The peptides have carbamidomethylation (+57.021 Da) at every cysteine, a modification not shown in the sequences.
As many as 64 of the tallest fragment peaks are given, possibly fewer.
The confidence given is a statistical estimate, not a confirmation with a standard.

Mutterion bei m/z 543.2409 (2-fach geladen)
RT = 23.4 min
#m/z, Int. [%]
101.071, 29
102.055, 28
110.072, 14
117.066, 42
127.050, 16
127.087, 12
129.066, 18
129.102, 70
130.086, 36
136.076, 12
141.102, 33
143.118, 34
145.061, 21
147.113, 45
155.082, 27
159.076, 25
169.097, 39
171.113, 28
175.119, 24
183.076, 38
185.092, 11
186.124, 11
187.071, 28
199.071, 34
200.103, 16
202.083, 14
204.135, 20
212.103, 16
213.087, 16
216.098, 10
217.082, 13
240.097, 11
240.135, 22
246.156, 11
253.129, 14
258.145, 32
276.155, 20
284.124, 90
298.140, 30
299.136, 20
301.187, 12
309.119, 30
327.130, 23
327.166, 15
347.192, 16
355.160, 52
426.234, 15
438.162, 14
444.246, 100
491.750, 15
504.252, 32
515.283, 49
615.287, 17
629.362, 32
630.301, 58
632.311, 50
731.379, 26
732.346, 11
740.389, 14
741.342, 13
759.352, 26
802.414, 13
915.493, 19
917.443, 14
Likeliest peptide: (-17.03)-QAGSEDAPAEK
Probability correct: 99%
Modified residues: cyclisation to pyroglutamate on the N-terminus; Explained intensity: 51%; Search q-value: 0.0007; Neutral mass: 1084.467 Da; Stretches of unproven order: Q1-A2, E5-D6
Peak identities: 101.07 is immonium Q, 102.06 is immonium E, 129.10 is y1-H2O, 130.09 is y1-NH3, 147.11 is y1, 155.08 is a2, 183.08 is b2, 212.10 is a3, 216.10 is int AGS, 240.10 is b3, 240.14 is int APA, 258.15 is y5++, 276.16 is y2, 284.12 is int DAP, 298.14 is int PAE, 299.14 is a4, 309.12 is b4-H2O, 327.13 is b4, 347.19 is y3, 355.16 is int DAPA, 426.23 is y4-H2O, 438.16 is b5-H2O, 444.25 is y4, 515.28 is y5, 741.34 is y7-H2O, 759.35 is y7

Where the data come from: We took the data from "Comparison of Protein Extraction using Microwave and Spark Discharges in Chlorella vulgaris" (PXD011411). The sample was prepared from Chlorella vulgaris. The study compares protein extraction from the green alga Chlorella vulgaris by classical microwave treatment and by a self-developed spark discharge (plasma), and looks at protein modifications to judge which method is gentler. Proteins were recovered from the supernatant and the pellet, processed either directly after treatment or after 2 h incubation on ice. Peptides were generated by digestion with trypsin. Setup: Q Exactive, HCD.